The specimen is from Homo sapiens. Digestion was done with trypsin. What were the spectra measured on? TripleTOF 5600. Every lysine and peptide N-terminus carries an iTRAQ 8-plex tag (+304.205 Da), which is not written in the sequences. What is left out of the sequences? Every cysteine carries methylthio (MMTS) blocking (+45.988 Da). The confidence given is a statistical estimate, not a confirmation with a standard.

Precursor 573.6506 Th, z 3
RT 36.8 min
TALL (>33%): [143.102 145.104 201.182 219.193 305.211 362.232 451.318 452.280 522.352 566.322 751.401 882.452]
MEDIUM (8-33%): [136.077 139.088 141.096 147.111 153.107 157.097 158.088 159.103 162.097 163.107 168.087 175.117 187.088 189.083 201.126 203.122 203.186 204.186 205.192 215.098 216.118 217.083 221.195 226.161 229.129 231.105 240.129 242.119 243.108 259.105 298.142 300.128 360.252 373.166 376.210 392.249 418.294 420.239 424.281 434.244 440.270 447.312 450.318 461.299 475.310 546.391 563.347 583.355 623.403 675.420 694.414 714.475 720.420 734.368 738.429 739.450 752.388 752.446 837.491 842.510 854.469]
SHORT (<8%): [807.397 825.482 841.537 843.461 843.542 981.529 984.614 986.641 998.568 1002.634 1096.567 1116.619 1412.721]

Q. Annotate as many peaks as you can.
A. y1 = 451.318; y1++ = 226.161; y2 = 522.352; y3 = 623.403; y4 = 738.429; y5 = 837.491; b1 = 452.280; b2 = 566.322; b4 = 751.401; b5 = 882.452; y4-H2O = 720.420; b4-NH3 = 734.368; a1 = 424.281; int(NQG) = 300.128; whole tag = 305.211

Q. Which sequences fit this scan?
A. {"FNQGMVDTAK": "99%"}

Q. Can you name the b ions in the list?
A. b1, b2, b4 and b5.

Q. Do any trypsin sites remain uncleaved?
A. Zero missed sites.

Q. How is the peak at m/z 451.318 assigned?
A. Assignment for m/z 451.318: y1, i.e. the last residue (K), charge 1+.